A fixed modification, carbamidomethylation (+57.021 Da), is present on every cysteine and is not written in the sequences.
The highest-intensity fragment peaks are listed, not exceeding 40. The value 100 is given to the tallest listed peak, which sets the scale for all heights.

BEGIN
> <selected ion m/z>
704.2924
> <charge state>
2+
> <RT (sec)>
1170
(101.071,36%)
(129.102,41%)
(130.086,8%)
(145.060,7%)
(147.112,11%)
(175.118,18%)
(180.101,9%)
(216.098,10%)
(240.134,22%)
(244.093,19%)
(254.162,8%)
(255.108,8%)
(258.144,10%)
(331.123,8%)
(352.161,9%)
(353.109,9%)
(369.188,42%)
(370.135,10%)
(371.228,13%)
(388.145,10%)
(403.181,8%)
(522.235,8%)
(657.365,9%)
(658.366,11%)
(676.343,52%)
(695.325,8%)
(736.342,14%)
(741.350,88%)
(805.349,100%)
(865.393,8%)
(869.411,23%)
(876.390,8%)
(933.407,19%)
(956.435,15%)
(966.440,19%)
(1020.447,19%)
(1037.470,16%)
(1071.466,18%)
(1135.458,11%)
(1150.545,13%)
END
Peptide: GSQDSGAPGEAM(+15.99)ER [firm, 99%]
Modifications: oxidation on M12 | Calculated mass: 1406.5732 Da | Mass error: -2.1 ppm | Backbone bonds with an ion: 8 of 13 | Source protein: Regulator of nonsense transcripts 3A (UPF3A, Q9H1J1) | Species: Homo sapiens | Precursor neutral mass: 1406.570 Da
Assigned peaks: {"101.071": "immonium Q", "145.060": "b2", "175.118": "y1", "216.098": "internal SGA", "255.108": "b3-H2O", "331.123": "internal SQD", "370.135": "b4-H2O", "388.145": "b4", "403.181": "y7²⁺", "522.235": "y4", "741.350": "y7-CH4SO", "805.349": "y7", "869.411": "y9-CH4SO", "876.390": "y8", "933.407": "y9", "956.435": "y10-CH4SO", "1020.447": "y10", "1071.466": "y11-CH4SO", "1135.458": "y11"}

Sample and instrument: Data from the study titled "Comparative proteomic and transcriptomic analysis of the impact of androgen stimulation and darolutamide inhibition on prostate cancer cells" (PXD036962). Sample species: Homo sapiens. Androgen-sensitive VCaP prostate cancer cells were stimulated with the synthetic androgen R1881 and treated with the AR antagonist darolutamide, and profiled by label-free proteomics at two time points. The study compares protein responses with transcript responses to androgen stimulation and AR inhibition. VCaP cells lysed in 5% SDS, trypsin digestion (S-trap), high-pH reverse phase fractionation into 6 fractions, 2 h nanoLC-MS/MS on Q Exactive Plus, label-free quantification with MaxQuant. Experimental condition: strain: VCaP; material: prostate cancer cell line. For digestion, trypsin was used. Measured on Q Exactive Plus (HCD).